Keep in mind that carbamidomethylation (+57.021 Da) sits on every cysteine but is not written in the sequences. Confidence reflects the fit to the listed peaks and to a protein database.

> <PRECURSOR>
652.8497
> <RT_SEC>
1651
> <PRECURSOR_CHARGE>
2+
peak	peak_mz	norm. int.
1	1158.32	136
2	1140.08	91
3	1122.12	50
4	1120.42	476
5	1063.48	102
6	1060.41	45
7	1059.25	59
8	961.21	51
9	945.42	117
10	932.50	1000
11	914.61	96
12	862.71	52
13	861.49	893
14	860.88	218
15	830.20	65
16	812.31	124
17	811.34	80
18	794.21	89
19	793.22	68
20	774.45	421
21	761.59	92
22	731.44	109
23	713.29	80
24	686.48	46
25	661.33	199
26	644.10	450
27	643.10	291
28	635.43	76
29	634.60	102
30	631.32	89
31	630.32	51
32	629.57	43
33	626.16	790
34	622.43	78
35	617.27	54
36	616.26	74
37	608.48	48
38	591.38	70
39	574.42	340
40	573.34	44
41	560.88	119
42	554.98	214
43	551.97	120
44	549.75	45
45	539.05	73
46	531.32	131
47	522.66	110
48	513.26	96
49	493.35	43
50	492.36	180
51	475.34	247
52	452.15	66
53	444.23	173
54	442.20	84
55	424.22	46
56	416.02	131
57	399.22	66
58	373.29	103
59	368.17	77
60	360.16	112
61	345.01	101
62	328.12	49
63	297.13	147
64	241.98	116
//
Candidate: ALGMASISVDNVK
P(correct): 0.99
Competing matches: nothing close
PTMs: none
Calculated mass: 1303.6806 Da
Precursor mass error: +3.3 ppm
Backbone bonds with an ion: 9 of 12
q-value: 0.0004
Precursor neutral mass: 1303.685 Da
Peak labels:
241.98: b3
360.16: y3
373.29: b4
444.23: b5
475.34: y4
513.26: b6-H2O
531.32: b6
551.97: y11-H2O^2
560.88: y11^2
574.42: y5
616.26: a7
644.10: parent-H2O^2
661.33: y6
713.29: b8-H2O
731.44: b8
774.45: y7
812.31: b9-H2O
861.49: y8
932.50: y9
945.42: b10
1063.48: y10
1120.42: y11

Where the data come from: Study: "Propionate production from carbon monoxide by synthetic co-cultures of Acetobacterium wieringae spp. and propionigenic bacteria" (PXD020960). Species in the dataset: Acetobacterium wieringae and Anaerotignum neopropionicum DSM 3847. Protease for the digest: trypsin. Data were collected with CID fragmentation on LTQ Orbitrap. Expect fragment mass errors of up to 0.5 m/z.